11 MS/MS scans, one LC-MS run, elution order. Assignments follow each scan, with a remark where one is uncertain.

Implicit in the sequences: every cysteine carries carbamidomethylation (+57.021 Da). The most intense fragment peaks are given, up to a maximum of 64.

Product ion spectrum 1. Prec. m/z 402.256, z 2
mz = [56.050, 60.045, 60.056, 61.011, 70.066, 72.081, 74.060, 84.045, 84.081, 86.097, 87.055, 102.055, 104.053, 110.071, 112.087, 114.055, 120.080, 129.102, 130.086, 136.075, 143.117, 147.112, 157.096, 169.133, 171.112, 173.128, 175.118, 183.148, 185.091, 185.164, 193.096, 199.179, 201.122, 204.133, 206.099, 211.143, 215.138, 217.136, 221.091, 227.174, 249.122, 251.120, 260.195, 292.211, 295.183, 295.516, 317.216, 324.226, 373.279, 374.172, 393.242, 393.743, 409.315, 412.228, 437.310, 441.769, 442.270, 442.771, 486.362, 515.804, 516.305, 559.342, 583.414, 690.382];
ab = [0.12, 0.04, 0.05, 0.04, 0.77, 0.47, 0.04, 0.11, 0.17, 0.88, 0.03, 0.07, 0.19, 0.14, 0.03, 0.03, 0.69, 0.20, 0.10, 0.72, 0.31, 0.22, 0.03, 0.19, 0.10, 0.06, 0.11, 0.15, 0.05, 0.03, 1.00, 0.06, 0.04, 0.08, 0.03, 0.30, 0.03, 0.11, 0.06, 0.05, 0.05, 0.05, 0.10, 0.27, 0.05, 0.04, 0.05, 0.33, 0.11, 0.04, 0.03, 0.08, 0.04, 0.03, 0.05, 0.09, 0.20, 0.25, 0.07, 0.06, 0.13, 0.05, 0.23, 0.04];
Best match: GYPLLIK
Confidence: 0.80
Alternatives: another sequence or form (prob. 0.20)
Neutral mass: 802.497 Da
Assigned peaks: 70.066 = imm. P, 84.081 = imm. K-NH3, 86.097 = imm. L/I, 129.102 = y1-H2O, 130.086 = y1-NH3, 136.075 = imm. Y, 147.112 = y1, 183.148 = internal PL-CO, 193.096 = a2, 199.179 = internal LL-CO, 211.143 = internal PL, 221.091 = b2, 227.174 = internal LL, 260.195 = y2, 292.211 = y5 2+, 324.226 = internal PLL, 373.279 = y3, 393.743 = prec-NH3 2+, 437.310 = internal PLLI, 486.362 = y4, 583.414 = y5

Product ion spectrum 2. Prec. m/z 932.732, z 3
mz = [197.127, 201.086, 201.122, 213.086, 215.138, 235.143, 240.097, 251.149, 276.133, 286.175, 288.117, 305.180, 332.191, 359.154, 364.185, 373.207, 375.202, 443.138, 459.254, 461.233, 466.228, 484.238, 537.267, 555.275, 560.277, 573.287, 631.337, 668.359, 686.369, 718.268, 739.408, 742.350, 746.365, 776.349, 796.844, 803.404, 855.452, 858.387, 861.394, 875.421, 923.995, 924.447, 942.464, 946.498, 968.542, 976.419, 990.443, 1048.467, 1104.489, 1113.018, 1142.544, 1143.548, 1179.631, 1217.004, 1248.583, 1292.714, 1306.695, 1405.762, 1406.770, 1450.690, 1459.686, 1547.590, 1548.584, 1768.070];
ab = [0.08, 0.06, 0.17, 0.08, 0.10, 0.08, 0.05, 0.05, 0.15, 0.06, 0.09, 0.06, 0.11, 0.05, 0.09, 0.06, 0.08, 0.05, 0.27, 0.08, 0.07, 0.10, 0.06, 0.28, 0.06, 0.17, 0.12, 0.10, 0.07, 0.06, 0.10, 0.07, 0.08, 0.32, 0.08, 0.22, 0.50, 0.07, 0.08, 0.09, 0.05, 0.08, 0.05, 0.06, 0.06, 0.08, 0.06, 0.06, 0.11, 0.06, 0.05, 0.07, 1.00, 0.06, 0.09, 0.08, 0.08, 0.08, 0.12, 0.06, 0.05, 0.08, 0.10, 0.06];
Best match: unknown
Neutral mass: 2795.174 Da

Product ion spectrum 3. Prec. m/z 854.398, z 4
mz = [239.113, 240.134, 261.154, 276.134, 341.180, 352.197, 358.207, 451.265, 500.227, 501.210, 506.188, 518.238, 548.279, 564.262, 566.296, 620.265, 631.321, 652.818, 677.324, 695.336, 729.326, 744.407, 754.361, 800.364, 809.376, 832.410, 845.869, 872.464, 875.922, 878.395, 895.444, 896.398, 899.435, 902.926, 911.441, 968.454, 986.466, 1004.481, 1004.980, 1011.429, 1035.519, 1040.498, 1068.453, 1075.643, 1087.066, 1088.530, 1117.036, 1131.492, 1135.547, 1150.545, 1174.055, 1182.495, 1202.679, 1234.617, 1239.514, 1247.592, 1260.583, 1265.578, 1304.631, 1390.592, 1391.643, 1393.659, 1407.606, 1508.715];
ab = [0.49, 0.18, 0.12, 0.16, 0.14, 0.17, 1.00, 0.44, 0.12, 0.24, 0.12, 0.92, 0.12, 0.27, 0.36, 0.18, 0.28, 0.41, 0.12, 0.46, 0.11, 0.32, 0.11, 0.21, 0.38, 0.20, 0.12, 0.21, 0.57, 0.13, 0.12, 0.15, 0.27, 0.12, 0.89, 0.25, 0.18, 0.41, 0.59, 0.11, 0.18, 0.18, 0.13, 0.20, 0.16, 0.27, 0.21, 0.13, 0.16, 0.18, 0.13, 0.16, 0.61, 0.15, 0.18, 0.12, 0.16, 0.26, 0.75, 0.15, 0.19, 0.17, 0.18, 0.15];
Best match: no confident match
Neutral mass: 3413.563 Da

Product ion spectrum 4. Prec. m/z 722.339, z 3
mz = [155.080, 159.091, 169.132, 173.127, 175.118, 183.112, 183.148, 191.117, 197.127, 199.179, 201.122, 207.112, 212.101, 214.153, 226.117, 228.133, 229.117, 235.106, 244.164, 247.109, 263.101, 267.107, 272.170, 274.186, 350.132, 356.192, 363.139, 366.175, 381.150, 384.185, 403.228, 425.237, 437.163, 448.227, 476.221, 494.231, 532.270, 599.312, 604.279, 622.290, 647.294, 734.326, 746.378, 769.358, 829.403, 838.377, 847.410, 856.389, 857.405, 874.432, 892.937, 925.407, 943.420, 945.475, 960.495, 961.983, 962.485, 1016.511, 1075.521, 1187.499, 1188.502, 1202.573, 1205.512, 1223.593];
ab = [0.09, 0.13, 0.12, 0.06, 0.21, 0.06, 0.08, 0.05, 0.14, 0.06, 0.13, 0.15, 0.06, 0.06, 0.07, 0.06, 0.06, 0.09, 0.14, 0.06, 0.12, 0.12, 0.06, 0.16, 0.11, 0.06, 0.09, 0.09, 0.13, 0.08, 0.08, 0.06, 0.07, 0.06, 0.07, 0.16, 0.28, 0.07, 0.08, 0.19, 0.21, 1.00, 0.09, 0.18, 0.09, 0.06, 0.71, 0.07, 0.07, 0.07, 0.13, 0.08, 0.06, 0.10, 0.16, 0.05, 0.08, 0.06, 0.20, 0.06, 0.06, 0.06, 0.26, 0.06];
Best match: unassigned
Neutral mass: 2163.995 Da

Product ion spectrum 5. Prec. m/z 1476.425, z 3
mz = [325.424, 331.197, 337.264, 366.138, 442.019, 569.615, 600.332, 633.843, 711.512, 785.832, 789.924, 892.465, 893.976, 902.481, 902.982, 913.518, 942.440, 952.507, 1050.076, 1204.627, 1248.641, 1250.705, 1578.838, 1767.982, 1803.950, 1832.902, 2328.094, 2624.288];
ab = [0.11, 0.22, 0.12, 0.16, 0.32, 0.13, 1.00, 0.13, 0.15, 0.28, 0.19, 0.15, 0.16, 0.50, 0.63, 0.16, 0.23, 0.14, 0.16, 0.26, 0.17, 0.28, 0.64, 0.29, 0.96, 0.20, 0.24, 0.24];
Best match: none found
Neutral mass: 4426.253 Da

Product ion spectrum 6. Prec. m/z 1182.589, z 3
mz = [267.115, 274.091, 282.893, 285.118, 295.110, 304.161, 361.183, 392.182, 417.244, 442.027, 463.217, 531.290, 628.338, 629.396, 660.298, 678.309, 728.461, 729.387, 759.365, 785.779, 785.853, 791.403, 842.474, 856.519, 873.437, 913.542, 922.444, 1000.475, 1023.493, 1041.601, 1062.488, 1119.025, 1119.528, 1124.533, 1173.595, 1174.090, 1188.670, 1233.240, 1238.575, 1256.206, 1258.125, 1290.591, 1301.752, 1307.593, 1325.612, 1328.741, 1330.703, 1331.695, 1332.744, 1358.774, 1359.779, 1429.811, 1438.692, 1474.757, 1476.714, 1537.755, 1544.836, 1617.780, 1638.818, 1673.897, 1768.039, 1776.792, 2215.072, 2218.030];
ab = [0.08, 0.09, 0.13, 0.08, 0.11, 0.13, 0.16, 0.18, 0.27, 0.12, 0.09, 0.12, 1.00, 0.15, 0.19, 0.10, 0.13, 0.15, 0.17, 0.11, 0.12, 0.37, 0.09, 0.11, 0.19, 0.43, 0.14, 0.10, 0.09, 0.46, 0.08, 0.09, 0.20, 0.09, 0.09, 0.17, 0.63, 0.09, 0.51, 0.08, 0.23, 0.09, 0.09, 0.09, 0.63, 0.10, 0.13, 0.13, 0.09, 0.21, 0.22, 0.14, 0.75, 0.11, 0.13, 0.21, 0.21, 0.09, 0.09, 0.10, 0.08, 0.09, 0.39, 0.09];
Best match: no peptide assigned
Neutral mass: 3544.745 Da

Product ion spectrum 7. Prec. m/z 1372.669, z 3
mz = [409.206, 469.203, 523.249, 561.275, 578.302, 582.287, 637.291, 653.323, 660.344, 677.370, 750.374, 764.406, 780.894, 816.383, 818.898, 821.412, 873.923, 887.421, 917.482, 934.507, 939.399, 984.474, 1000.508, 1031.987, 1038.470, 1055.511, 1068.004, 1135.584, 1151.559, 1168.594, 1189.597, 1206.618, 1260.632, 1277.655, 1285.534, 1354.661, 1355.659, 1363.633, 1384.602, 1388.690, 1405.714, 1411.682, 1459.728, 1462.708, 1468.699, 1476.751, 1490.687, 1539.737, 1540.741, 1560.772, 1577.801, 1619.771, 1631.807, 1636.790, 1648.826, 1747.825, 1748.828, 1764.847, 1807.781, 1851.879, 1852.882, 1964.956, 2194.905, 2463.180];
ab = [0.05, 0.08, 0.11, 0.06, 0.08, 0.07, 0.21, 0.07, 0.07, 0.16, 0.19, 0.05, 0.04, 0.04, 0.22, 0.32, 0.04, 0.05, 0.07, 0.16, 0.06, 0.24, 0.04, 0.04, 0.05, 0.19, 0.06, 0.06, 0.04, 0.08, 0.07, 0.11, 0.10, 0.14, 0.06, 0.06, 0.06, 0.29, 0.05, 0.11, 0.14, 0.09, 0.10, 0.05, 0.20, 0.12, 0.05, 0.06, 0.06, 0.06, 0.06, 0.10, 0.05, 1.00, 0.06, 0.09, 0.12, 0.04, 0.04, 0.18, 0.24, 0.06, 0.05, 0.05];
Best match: unknown
Neutral mass: 4114.985 Da

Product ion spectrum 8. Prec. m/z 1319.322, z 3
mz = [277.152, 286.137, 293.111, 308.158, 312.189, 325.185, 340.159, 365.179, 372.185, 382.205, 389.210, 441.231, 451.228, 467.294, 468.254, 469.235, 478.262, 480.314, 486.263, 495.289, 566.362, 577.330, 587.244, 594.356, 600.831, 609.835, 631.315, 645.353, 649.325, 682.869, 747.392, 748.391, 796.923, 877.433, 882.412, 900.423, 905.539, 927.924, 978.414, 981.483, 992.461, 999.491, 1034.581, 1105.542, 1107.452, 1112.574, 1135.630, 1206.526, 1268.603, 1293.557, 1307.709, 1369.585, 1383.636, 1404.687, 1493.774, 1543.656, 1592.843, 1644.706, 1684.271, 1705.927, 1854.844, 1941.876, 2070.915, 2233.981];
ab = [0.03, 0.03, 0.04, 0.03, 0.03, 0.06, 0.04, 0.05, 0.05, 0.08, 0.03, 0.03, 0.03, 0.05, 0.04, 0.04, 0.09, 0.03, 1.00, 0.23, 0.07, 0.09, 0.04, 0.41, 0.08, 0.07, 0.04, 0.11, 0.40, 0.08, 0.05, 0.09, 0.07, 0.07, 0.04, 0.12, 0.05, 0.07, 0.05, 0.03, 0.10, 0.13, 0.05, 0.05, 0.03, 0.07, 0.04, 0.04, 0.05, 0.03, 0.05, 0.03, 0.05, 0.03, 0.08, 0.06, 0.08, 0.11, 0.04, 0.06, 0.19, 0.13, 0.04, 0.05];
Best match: no confident match
Neutral mass: 3954.944 Da

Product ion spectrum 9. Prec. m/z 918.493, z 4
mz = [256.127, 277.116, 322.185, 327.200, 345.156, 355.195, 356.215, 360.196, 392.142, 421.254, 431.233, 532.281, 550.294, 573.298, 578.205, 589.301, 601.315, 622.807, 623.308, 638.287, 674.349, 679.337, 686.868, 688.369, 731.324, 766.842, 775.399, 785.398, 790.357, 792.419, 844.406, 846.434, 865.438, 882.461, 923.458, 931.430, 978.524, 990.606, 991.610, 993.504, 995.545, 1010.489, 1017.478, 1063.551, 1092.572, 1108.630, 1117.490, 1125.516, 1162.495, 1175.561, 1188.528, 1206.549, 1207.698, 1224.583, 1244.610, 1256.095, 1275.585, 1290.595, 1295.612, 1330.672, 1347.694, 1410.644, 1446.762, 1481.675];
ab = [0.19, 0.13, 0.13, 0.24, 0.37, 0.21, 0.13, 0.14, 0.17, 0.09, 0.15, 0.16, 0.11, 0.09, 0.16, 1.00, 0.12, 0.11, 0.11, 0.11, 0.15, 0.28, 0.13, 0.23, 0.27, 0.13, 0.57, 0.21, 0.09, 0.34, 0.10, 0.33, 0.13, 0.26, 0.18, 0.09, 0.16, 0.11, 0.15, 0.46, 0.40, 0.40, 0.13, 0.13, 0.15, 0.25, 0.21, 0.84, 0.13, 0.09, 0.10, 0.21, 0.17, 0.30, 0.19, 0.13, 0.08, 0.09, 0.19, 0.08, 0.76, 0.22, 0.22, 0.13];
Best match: no reliable match
Neutral mass: 3669.943 Da

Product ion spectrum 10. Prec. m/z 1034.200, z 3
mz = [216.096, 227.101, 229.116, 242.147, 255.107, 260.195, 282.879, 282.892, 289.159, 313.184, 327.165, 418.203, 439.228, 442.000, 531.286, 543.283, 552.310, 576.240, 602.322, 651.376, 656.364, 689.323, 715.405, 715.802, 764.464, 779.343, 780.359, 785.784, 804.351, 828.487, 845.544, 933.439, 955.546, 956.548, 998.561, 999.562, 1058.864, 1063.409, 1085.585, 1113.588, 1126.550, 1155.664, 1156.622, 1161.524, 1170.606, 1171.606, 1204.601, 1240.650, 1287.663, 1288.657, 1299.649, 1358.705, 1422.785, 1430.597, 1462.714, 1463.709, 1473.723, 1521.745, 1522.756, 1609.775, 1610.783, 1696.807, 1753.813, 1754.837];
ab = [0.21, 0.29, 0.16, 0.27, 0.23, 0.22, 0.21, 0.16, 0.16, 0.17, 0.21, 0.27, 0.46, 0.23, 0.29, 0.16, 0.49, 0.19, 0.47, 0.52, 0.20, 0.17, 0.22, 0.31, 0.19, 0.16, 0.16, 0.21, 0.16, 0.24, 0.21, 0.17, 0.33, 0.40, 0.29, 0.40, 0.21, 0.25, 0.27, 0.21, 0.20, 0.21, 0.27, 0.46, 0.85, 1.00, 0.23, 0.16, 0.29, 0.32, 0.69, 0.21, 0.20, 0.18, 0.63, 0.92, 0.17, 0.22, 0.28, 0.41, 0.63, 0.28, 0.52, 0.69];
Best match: no peptide assigned
Neutral mass: 3099.578 Da
A peptide near this m/z would explain some peaks: ALQGSFYEGDAYIVLYTR, charge 2, m/z 1033.52; its peaks: 313.184 = b3, 439.228 = y3, 552.310 = y4, 764.464 = y6, 998.561 = y8, 1113.588 = y9, 1299.649 = y11, 1462.714 = y12

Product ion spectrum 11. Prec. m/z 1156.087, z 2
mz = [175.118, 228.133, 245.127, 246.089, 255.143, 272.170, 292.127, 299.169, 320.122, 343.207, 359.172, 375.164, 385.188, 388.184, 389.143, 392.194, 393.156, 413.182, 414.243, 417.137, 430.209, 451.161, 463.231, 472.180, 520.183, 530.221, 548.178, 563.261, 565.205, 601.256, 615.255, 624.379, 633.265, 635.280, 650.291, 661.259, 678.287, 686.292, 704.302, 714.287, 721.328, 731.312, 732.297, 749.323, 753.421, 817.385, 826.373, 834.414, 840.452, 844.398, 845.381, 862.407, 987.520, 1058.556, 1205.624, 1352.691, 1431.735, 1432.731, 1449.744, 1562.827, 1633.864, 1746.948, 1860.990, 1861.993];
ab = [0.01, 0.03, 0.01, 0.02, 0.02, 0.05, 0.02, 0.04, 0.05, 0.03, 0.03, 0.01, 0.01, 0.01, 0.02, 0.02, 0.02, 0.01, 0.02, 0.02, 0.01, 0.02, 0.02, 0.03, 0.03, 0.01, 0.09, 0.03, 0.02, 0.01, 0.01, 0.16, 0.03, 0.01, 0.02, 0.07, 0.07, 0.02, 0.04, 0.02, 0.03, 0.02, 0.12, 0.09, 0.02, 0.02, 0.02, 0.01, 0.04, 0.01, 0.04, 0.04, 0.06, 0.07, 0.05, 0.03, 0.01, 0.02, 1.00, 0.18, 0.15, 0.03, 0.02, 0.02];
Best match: unassigned
Neutral mass: 2310.159 Da

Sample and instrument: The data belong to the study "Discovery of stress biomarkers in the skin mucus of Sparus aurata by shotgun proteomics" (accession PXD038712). The analysed material came from Sparus aurata. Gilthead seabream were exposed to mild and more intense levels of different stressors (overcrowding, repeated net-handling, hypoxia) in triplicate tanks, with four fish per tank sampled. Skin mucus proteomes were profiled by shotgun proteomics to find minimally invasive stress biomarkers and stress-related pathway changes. Recorded for this sample: material: skin mucus; treatment: hypoxia. Protease used: trypsin. These spectra were measured on Q Exactive.